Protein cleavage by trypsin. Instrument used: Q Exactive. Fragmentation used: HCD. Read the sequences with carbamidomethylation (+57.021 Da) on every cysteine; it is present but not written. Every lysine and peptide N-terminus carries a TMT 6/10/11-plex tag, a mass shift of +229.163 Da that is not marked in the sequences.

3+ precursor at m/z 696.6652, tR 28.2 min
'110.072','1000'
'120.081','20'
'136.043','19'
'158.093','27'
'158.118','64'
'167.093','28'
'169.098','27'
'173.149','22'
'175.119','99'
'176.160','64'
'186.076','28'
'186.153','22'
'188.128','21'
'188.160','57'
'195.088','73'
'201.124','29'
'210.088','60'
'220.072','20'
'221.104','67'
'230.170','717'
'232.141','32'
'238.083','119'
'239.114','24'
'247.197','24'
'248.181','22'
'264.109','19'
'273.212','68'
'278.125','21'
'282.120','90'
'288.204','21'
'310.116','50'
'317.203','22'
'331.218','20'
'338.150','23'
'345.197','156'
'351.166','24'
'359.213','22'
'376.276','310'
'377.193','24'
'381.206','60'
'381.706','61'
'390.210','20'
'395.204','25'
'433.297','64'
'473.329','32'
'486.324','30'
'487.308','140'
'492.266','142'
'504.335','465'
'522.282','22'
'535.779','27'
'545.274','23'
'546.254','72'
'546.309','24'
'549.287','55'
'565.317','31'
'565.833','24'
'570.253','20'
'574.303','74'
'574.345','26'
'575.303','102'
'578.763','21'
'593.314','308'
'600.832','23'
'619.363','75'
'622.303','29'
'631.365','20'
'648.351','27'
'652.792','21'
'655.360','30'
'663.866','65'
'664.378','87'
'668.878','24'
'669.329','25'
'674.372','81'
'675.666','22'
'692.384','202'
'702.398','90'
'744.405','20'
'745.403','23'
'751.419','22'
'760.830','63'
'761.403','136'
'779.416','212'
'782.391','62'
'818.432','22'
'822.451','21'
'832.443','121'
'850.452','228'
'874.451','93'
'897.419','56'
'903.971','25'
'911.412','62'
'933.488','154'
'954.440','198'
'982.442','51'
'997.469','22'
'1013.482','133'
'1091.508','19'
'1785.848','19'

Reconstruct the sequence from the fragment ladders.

Precursor neutral mass is 2086.974 Da (m/z 696.6652, charge state 3+).

The y ladder begins at 19.018 (water plus a proton) and is read from the C-terminus:
y1 376.276: +357.258 = K(+229.16)
y2 504.335: +128.059 = Q
y3 619.363: +115.028 = D
y4 782.391: +163.028 = M(+31.99)
y5 897.419: +115.028 = D
y6 954.440: +57.021 = G
y7 1091.508: +137.068 = H
From: last y ion; to: whole peptide (MH+); difference: 996.47 = a gap, not read here

Beginning at a proton (1.007), read the b ions from the N-terminus:
b1 345.197: +344.190 = D with the terminal +229.16
b2 492.266: +147.069 = F
b3 593.314: +101.048 = T
b4 692.384: +99.070 = V
b5 779.416: +87.032 = S
b6 850.452: +71.036 = A

From b 850.452, y 1091.508 and the neutral mass: 147.03 = M(+15.99)

Result: DFTVSAM[Oxidation]HGDM[Dioxidation]DQK, 2086.971 Da (calculated).

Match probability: 90%
Identified fragments:
y1 376.276
y2 504.335
y3 619.363
y4 782.391
y5 897.419
y6 954.440
y7 1091.508
y7++ 546.254
b1 345.197
b2 492.266
b3 593.314
b4 692.384
b5 779.416
b6 850.452
y2-H2O 486.324
y2-NH3 487.308
b3-H2O 575.303
b4-H2O 674.372
b5-H2O 761.403
b6-H2O 832.443
b7-CH4SO 933.488
a1 317.203
a3 565.317
a5 751.419
int. HG-CO 167.093
int. HG 195.088
int. TV 201.124
int. HGD 310.116
H immonium 110.072
F immonium 120.081
whole tag 230.170